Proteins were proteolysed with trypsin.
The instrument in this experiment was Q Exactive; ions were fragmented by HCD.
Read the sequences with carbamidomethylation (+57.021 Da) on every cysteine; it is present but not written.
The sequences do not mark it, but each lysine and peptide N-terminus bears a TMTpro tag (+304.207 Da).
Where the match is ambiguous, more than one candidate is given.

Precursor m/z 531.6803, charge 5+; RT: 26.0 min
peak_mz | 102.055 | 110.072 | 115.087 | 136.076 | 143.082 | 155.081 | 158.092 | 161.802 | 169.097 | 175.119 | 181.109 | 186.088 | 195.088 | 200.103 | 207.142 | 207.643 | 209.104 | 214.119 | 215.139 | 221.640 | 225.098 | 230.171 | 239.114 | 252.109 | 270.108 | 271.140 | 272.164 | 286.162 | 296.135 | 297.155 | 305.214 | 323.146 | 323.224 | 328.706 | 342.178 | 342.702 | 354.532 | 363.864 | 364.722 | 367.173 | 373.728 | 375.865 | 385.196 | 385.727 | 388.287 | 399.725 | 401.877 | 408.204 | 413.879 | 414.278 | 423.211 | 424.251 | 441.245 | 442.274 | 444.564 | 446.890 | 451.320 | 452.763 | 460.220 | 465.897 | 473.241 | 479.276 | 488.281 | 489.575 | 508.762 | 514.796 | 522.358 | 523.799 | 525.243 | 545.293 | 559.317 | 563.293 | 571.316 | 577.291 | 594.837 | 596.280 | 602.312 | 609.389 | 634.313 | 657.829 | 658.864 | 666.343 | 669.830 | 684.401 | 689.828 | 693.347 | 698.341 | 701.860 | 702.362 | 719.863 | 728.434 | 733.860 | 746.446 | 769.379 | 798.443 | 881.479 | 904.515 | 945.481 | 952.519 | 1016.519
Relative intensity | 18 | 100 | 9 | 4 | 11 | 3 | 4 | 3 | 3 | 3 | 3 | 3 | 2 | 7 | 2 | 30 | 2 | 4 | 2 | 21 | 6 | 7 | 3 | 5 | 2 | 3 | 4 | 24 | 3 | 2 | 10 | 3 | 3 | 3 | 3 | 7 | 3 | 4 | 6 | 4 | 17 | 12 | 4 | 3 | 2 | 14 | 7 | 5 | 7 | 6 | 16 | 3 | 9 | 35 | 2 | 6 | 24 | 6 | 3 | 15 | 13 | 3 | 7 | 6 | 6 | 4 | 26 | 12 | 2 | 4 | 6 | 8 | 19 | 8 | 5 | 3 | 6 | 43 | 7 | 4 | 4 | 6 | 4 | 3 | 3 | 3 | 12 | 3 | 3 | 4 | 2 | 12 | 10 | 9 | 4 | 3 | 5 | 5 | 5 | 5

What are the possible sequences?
{"HELNM(ox)AHNAGAAAAAGTHSAK": 0.99}

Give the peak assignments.
* 102.06 = E immonium
* 110.07 = H immonium
* 115.09 = internal AA-CO
* 143.08 = internal AA
* 158.09 = internal NA-CO
* 181.11 = internal AH-CO
* 186.09 = internal NA
* 200.10 = internal AGA
* 209.10 = internal AH
* 214.12 = internal AAA
* 221.64 = b(1)²⁺
* 225.10 = internal HS
* 239.11 = internal TH
* 252.11 = internal HN
* 271.14 = internal AGAA
* 286.16 = b(2)²⁺
* 296.14 = internal GTH
* 305.21 = intact tag
* 323.15 = internal AHN
* 342.70 = b(3)²⁺
* 364.72 = y(4)-H2O²⁺
* 367.17 = internal AGTH
* 373.73 = y(4)²⁺
* 385.20 = b(7)³⁺
* 399.73 = b(4)²⁺
* 414.28 = a(1)
* 423.21 = b(8)³⁺
* 424.25 = y(5)²⁺
* 442.27 = b(1)
* 446.89 = b(9)³⁺
* 451.32 = y(1)
* 452.76 = y(6)²⁺
* 465.90 = b(10)³⁺
* 473.24 = b(5)²⁺
* 479.28 = y(7)-H2O²⁺
* 488.28 = y(7)²⁺
* 489.58 = b(11)³⁺
* 508.76 = b(6)²⁺
* 514.80 = y(8)-H2O²⁺
* 522.36 = y(2)
* 523.80 = y(8)²⁺
* 559.32 = y(9)²⁺
* 571.32 = b(2)
* 577.29 = b(7)²⁺
* 594.84 = y(10)²⁺
* 609.39 = y(3)
* 634.31 = b(8)²⁺
* 658.86 = y(12)²⁺
* 669.83 = b(9)²⁺
* 684.40 = b(3)
* 689.83 = b(10)-NH3²⁺
* 698.34 = b(10)²⁺
* 728.43 = y(4)-H2O
* 733.86 = b(11)²⁺
* 746.45 = y(4)
* 769.38 = b(12)²⁺
* 798.44 = b(4)
* 881.48 = b(5)-CH4SO
* 904.52 = y(6)
* 945.48 = b(5)
* 952.52 = b(6)-CH4SO
* 1016.52 = b(6)

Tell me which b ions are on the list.
b1, b2, b3, b4, b5, b6, b7, b8, b9, b10, b11 and b12.

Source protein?
AT-rich interactive domain-containing protein 1B (ARID1B, Q8NFD5), residues 80 to 100.

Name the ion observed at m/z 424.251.
The peak at m/z 424.251 belongs to y(5)²⁺, i.e. the last 5 residues (THSAK), charge 2+.

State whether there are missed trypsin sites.
None.